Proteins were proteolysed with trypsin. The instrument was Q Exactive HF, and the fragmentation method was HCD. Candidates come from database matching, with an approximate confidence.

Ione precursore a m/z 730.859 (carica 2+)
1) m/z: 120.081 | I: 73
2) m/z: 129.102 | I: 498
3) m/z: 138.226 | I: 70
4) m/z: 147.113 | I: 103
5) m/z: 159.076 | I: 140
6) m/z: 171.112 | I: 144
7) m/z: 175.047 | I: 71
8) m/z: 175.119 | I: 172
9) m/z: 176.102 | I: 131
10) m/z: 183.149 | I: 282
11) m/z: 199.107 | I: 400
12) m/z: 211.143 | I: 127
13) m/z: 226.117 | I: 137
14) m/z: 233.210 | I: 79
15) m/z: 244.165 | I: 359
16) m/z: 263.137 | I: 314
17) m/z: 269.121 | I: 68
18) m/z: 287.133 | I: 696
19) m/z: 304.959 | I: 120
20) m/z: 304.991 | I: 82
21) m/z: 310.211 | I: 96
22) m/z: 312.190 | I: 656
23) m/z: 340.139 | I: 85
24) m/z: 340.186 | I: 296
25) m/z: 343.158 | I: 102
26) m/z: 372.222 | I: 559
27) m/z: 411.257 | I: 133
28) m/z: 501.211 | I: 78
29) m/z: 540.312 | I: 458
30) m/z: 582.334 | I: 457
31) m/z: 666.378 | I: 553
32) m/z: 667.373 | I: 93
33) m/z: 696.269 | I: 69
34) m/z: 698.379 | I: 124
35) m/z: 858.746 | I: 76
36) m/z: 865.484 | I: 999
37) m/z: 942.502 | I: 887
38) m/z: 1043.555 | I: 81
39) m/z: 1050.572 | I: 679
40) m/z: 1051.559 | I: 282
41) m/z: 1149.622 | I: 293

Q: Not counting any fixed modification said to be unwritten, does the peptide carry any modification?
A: No modifications to list.

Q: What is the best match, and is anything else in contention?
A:
1. TGQMTPFGTPAPQK (0.99)

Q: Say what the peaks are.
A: imm F at 120.081 | y1-H2O at 129.102 | y1 at 147.113 | b2 at 159.076 | b3-H2O at 269.121 | b3 at 287.133 | y3 at 372.222 | b5-H2O at 501.211 | y5 at 540.312 | y7 at 698.379 | y9 at 942.502 | y10 at 1043.555